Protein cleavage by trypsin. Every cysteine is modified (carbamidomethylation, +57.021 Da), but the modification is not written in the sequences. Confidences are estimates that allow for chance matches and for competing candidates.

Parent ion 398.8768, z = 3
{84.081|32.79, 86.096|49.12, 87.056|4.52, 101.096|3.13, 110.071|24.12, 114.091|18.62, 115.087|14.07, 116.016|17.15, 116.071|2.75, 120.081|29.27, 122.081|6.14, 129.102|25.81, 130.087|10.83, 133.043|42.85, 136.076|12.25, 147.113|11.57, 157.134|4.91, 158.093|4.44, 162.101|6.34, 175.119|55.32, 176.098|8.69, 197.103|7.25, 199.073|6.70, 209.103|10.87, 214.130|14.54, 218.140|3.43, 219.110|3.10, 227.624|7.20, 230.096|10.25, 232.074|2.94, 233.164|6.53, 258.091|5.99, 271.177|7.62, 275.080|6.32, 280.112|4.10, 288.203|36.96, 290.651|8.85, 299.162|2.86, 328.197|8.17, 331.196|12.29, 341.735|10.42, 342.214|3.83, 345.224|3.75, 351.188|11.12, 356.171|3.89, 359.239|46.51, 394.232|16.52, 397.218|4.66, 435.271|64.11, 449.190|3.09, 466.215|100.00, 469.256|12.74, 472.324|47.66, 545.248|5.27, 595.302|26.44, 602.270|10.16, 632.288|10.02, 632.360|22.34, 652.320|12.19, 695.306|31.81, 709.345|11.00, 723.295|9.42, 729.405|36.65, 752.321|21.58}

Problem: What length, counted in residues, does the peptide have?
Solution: 10 residues.

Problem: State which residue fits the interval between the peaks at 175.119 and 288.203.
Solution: A residue mass of 113.084, that of leucine or isoleucine (L/I), matches the observed gap of 113.084.

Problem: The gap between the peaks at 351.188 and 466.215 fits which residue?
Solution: They sit 115.027 apart, and that matches aspartate (D) (residue mass 115.027).

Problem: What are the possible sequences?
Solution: GRHDPCIAIR
Posterior probability: 99%
Alternative assignments: none in contention

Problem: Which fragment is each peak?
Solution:
86.10 imm. L/I
110.07 imm. H
133.04 imm. C(cam)
158.09 y(1)-NH3
175.12 y(1)
176.10 b(3)++
197.10 b(2)-NH3
214.13 b(2)
230.10 internal-PC-CO
258.09 internal-PC
271.18 y(2)-NH3
288.20 y(2)
342.21 y(3)-NH3
351.19 b(3)
359.24 y(3)
449.19 b(4)-NH3
466.22 b(4)
472.32 y(4)
632.36 y(5)
695.31 a(6)
723.30 b(6)
729.41 y(6)

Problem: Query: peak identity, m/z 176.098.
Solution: The ion observed at m/z 176.098 is b(3)++. It represents the first 3 residues (GRH), charge 2+.

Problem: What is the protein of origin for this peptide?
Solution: Chorismate synthase (aroC, P56122, Helicobacter pylori), residues 321 to 330.